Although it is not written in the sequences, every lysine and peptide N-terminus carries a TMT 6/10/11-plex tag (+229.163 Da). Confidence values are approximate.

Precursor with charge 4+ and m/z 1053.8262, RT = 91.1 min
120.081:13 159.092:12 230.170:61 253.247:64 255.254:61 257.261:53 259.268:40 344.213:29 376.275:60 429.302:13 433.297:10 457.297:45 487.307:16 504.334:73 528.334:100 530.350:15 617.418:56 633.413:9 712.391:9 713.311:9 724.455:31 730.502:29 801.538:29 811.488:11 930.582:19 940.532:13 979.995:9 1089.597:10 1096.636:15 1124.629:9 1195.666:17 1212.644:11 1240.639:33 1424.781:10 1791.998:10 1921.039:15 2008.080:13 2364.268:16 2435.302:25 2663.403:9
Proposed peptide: NLAPVSEGGGEPPKESLGWAIDTNFGSLEALIQK
Match confidence: 99%
Formula: C181[13C]12H306N43[15N]3O58
Error: +0.8 ppm
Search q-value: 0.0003
Peak labels:
120.081 → immonium F
159.092 → immonium W
230.170 → cleaved tag
344.213 → b1
376.275 → y1
429.302 → a2
457.297 → b2
487.307 → y2-NH3
504.334 → y2
528.334 → b3
617.418 → y3
724.455 → b5
730.502 → y4
801.538 → y5
811.488 → b6
930.582 → y6
940.532 → b7
1089.597 → b18++
1212.644 → a11
1240.639 → b11
1791.998 → b14
1921.039 → b15
2008.080 → b16
2364.268 → b19
2435.302 → b20
2663.403 → b22

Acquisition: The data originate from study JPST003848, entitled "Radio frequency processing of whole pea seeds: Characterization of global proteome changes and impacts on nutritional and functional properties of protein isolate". Taxonomy: Lathyrus oleraceus subsp. oleraceus. Sample conditions: material: seed protein isolate. Protein cleavage by trypsin. Spectrometer: Q Exactive.